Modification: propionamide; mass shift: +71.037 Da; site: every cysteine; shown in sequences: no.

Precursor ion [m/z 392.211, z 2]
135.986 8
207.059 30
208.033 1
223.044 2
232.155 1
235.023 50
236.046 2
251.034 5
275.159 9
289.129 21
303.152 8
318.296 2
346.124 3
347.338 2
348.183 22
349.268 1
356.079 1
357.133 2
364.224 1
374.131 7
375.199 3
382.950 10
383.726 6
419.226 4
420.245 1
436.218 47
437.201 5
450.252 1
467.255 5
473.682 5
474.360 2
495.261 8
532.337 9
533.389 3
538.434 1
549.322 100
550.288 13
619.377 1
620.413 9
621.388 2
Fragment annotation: 436.22: y4, 549.32: y5, 275.16: y5 2+, 348.18: b3, 495.26: b4, 375.20: int. LFGG
Likeliest peptide: YALFGGR - high, 90%
PTMs: none; Calculated monoisotopic mass: 782.4075 Da; Backbone bonds with an ion: 3 of 6; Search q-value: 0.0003; Precursor neutral mass: 782.407 Da; Residues whose order the peaks leave open: Y1-A2, G5-R7

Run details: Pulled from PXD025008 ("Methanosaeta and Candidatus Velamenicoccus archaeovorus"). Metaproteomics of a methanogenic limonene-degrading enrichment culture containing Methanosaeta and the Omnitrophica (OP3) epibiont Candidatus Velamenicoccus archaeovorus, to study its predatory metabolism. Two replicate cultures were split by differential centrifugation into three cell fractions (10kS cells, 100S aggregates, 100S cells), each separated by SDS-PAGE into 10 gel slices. Recorded for this sample: run type: fraction series; organism: Methanosaeta and Candidatus Velamenicoccus archaeovorus (enrichment culture); material: cells; medium: methanogenic medium with limonene as carbon source; fraction: gel slice 02. Protease used: trypsin. Fragmentation was carried out by CID, with LTQ Orbitrap Velos as the instrument.